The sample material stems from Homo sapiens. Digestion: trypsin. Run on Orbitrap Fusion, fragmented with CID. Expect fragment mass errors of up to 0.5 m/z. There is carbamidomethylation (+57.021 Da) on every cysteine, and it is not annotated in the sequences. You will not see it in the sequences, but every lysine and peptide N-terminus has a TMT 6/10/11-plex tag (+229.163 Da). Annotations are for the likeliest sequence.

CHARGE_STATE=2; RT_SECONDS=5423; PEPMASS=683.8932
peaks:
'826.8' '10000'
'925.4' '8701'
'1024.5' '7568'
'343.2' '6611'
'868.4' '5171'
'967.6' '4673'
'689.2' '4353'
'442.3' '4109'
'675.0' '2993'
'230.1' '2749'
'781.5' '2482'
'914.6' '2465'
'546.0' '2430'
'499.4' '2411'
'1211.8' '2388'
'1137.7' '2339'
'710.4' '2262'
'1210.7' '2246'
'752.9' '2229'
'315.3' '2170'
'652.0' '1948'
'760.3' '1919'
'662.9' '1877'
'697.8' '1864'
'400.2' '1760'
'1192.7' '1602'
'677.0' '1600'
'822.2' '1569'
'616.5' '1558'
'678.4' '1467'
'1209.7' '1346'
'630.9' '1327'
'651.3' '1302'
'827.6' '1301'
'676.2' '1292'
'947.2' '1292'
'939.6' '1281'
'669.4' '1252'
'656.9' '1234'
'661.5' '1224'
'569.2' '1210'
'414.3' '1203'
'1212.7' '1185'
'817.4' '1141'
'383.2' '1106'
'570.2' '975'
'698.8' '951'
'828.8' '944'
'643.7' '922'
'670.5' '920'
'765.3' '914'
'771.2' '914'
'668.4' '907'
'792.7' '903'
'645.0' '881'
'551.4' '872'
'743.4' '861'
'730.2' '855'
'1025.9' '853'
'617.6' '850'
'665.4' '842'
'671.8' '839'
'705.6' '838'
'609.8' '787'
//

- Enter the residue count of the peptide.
  11 residues long.

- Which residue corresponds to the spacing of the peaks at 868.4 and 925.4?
  With a residue mass of 57.0, glycine (G) matches the gap of 57.0.

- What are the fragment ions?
  y4	400.2
y8	868.4
y9	925.4
y10	1024.5
b1	343.2
b2	442.3
b3	499.4
b6	781.5
b7	967.6
b10	1192.7
y4-NH3	383.2
a1	315.3
a2	414.3
a7	939.6
precursor-H2O++	675.0

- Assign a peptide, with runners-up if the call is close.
  LVGPGQWPGAR (99%)

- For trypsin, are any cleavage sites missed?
  Missed sites: 0.

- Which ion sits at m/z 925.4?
  The peak at m/z 925.4 comes from y9, that is, the last 9 residues (GPGQWPGAR), charge 1+.